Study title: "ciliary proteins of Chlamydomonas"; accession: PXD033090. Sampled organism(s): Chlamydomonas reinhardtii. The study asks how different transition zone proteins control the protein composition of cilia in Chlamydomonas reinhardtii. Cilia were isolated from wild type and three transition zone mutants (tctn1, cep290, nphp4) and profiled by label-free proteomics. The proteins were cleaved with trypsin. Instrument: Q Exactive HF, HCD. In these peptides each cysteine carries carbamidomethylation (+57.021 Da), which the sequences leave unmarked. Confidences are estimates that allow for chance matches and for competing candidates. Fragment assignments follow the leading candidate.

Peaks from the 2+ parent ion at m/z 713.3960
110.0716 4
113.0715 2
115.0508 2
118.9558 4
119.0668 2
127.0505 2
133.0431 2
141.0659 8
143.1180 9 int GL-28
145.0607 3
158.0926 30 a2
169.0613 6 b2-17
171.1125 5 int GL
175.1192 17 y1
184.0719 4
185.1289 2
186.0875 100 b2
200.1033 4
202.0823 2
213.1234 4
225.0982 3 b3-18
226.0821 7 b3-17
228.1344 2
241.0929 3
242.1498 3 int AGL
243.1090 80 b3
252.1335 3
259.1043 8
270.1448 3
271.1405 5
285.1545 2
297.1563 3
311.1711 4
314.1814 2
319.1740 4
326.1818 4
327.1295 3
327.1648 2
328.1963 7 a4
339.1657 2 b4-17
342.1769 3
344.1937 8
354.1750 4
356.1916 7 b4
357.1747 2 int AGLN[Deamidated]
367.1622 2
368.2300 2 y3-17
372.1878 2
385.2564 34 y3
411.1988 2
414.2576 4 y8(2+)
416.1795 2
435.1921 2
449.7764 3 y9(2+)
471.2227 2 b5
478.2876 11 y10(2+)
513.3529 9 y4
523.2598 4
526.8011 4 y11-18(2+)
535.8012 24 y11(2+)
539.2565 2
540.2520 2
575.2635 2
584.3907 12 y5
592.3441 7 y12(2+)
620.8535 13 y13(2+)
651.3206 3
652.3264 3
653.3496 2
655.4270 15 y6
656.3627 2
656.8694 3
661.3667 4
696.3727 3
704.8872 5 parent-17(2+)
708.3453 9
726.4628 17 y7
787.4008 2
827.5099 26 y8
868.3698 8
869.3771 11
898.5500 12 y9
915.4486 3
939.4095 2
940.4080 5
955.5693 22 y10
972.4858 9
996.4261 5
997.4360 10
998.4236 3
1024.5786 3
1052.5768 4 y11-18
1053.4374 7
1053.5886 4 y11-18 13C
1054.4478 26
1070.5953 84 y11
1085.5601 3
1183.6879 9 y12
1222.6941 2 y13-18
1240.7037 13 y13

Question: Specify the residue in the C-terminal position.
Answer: R, arginine.

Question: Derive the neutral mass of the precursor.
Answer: 1424.777 Da, where the mass equals 2 times (m/z − 1.00728).

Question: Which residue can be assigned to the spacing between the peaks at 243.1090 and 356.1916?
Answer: The step is 113.0826; leucine or isoleucine (L/I) has residue mass 113.0841 and matches it.

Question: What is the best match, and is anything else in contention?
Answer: NAGLN[Deamidated]GATAAAKPLR
How sure: 99%

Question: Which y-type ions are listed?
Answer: y1, y3, y4, y5, y6, y7, y8, y9, y10, y11, y12 and y13.